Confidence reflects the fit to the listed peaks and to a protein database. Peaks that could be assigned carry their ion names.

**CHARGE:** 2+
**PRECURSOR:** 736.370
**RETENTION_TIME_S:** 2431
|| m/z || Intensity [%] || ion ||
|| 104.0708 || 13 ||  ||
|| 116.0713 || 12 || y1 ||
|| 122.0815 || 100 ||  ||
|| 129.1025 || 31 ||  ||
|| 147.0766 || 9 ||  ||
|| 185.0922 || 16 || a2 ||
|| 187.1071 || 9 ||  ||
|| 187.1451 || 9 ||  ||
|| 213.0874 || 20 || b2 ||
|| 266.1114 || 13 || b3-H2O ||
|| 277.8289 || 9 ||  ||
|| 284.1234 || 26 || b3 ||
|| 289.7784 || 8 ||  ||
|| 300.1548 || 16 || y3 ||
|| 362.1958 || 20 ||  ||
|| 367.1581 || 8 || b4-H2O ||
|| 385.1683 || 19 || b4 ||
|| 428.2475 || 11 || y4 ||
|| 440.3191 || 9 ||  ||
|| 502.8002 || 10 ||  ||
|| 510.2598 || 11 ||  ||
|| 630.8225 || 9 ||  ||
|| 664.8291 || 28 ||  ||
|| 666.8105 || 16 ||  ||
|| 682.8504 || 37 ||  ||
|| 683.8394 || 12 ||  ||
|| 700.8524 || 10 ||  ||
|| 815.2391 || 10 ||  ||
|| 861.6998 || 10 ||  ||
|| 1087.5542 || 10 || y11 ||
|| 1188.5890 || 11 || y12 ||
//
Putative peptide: DPATSASTVDVKPSP
Reliability: probable, 90%
Chemical formula: C62H102N16O25 | Cleavages seen: 6 of 14 | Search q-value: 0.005 | Source protein: Tax1-binding protein 1 (TAX1BP1, Q86VP1) | Location: 495-509 | Organism: Homo sapiens | Neutral mass: 1470.725 Da

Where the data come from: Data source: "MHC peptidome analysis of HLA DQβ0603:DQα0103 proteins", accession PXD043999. Source species: Homo sapiens. HLA-DQ peptides eluted from purified protein, C18 cartridge cleanup (0.1% TFA wash, 50% acetonitrile elution), nanoLC C18 60 min gradient, Q Exactive data-dependent CID MS/MS, label free. Sample details: material: EBV-transformed B cell line, HLA-DQ peptidome. Data were acquired on peptides that had not been treated with a protease. Spectra were acquired by HCD fragmentation; the instrument was Q Exactive.